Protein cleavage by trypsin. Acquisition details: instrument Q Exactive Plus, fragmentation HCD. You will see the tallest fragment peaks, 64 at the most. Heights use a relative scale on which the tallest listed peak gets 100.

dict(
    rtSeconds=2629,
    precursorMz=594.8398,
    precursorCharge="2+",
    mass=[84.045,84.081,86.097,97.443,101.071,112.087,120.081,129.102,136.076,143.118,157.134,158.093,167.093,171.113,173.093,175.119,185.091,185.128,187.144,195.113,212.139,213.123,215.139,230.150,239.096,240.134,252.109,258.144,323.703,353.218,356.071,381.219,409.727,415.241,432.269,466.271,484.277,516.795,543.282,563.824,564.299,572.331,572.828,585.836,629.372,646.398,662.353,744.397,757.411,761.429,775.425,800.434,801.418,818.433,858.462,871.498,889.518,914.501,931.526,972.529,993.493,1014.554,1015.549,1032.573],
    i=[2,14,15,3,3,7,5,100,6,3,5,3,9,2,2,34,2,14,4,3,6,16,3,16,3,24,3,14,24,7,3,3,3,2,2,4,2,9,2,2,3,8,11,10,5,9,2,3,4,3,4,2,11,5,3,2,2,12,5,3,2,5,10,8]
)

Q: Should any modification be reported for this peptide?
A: Yes, the peptide bears carbamidomethylation on the N-terminus.

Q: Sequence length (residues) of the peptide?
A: Residue count: 10.

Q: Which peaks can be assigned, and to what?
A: 175.119 = y1 +R, 432.269 = y3 +TR, 646.398 = y5 +TL, 323.703 = y5++, 761.429 = y6 +D, 381.219 = y6++, 818.433 = y7 +G, 409.727 = y7++, 931.526 = y8 +L, 466.271 = y8++, 1032.573 = y9 +T, 516.795 = y9++, 258.144 = b2 +[Carbamidomethyl]-VT, 543.282 = b5 +LGD, 757.411 = b7 +TL, 858.462 = b8 +T, 1014.554 = b9 +R, 158.093 = y1-NH3, 415.241 = y3-NH3, 629.372 = y5-NH3, 744.397 = y6-NH3, 800.434 = y7-H2O, 801.418 = y7-NH3, 914.501 = y8-NH3, 1015.549 = y9-NH3, 240.134 = b2-H2O, 353.218 = b3-H2O, 129.102 = a1, 230.150 = a2, 585.836 = precursor-H2O++, 143.118 = internal LG-CO, 171.113 = internal LG, 187.144 = internal TL-CO, 215.139 = internal TL, 86.097 = L/I immonium, 112.087 = R-NH3 immonium

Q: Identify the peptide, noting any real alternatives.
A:
* [Carbamidomethyl]-VTLGDTLTRR | 85%

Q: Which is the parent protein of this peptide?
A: Apoptotic chromatin condensation inducer in the nucleus (Acin1, Q9JIX8), residues 970 to 979.

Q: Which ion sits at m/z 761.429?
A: What appears at m/z 761.429 is y6, namely the last 6 residues (DTLTRR), charge 1+.

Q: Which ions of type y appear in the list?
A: y1, y3, y5, y6, y7, y8 and y9.

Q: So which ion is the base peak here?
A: The ion a1 accounts for m/z 129.102: the first residue (V), charge 1+, minus CO.